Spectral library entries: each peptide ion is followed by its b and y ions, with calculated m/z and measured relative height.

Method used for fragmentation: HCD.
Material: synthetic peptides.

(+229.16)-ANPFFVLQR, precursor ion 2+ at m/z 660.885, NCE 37
175.119 ... 76 y(1)
301.207 ... 62 b(1)
303.178 ... 11 y(2)
415.250 ... 100 b(2)
416.262 ... 25 y(3)
453.763 ... 4 y(7)^2
512.303 ... 9 b(3)
515.330 ... 11 y(4)
659.371 ... 61 b(4)
662.398 ... 14 y(5)
806.440 ... 88 b(5)
809.467 ... 10 y(6)
905.508 ... 56 b(6)
906.520 ... 98 y(7)
1018.592 ... 21 b(7)
1020.562 ... 41 y(8)

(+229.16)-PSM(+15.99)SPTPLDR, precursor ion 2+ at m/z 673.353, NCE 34
175.119 ... 100 y(1)
290.146 ... 3 y(2)
414.255 ... 9 b(2)
500.283 ... 15 y(4)
561.290 ... 5 b(3)
601.330 ... 1 y(5)
648.322 ... 10 b(4)
698.383 ... 18 y(6)
785.415 ... 8 y(7)
846.423 ... 13 b(6)
932.451 ... 1 y(8)
1056.560 ... 2 b(8)
1171.587 ... 11 b(9)

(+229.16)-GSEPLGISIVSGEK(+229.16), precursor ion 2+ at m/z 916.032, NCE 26
376.276 ... 40 y(1)
503.266 ... 100 b(3)
649.372 ... 40 y(4)
713.403 ... 20 b(5)
748.440 ... 20 y(5)
883.509 ... 40 b(7)
948.556 ... 40 y(7)
1328.799 ... 40 y(11)

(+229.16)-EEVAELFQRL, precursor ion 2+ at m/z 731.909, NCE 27
288.203 ... 11 y(2)
359.213 ... 45 b(1)
416.262 ... 11 y(3)
488.255 ... 57 b(2)
563.330 ... 13 y(4)
587.324 ... 25 b(3)
658.361 ... 19 b(4)
666.361 ... 100 b(9)^2
787.404 ... 96 b(5)
876.494 ... 20 y(7)
900.488 ... 45 b(6)
975.562 ... 31 y(8)
1047.556 ... 22 b(7)
1104.605 ... 22 y(9)
1175.615 ... 9 b(8)

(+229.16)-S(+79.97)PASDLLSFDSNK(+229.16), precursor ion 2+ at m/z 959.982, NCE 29
376.276 ... 17 y(1)
397.169 ... 100 b(1)
490.319 ... 5 y(2)
565.258 ... 10 b(3)
577.351 ... 50 y(3)
692.378 ... 9 y(4)
761.901 ... 2 y(12)^2
767.317 ... 20 b(5)
839.446 ... 10 y(5)
880.401 ... 6 b(6)
926.478 ... 26 y(6)
993.486 ... 9 b(7)
1039.562 ... 9 y(7)
1152.646 ... 24 y(8)
1267.673 ... 6 y(9)
1342.613 ... 8 b(10)
1354.705 ... 8 y(10)
1425.742 ... 3 y(11)
1522.795 ... 44 y(12)

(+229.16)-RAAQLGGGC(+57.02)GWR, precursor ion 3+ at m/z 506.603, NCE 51
175.119 ... 100 y(1)
193.639 ... 29 b(1)^2
229.158 ... 8 b(2)^2
264.676 ... 7 b(3)^2
328.706 ... 19 b(4)^2
361.198 ... 8 y(2)
385.248 ... 4 b(5)^2
386.271 ... 14 b(1)
413.758 ... 13 b(6)^2
418.220 ... 18 y(3)
442.269 ... 12 b(7)^2
457.308 ... 5 b(2)
470.780 ... 11 b(8)^2
528.346 ... 39 b(3)
578.250 ... 5 y(4)
635.272 ... 4 y(5)
656.404 ... 12 b(4)
692.293 ... 8 y(6)
749.315 ... 28 y(7)
862.399 ... 8 y(8)
883.531 ... 5 b(7)
940.553 ... 3 b(8)
990.457 ... 2 y(9)

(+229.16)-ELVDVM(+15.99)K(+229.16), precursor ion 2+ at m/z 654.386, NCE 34
359.213 ... 5 b(1)
376.276 ... 2 y(1)
472.297 ... 3 b(2)
571.365 ... 3 b(3)
622.380 ... 100 y(3)
686.392 ... 6 b(4)
785.461 ... 1 b(5)

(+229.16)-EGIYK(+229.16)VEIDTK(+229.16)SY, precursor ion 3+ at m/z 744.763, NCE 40
359.213 ... 66 b(1)
416.234 ... 71 b(2)
525.323 ... 67 b(5)^2
529.318 ... 79 b(3)
574.858 ... 26 b(6)^2
626.371 ... 29 y(3)
639.379 ... 65 b(7)^2
692.382 ... 43 b(4)
695.921 ... 12 b(8)^2
727.419 ... 100 y(4)
753.434 ... 77 b(9)^2
770.953 ... 6 y(9)^2
803.958 ... 11 b(10)^2
842.446 ... 40 y(5)
852.485 ... 9 y(10)^2
937.537 ... 17 y(12)^2
955.530 ... 23 y(6)
1049.640 ... 12 b(5)
1084.572 ... 28 y(7)
1183.641 ... 17 y(8)
1277.751 ... 8 b(7)

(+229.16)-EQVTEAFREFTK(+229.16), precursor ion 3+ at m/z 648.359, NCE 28
312.700 ... 5 y(3)^2
359.213 ... 16 b(1)
376.276 ... 12 y(1)
455.271 ... 4 y(5)^2
477.323 ... 16 y(2)
487.271 ... 6 b(2)
564.324 ... 100 y(7)^2
586.340 ... 10 b(3)
595.822 ... 32 b(8)^2
660.343 ... 10 b(9)^2
679.369 ... 14 y(9)^2
728.904 ... 12 y(10)^2
753.434 ... 25 y(4)
792.933 ... 21 y(11)^2
816.430 ... 34 b(5)
887.467 ... 14 b(6)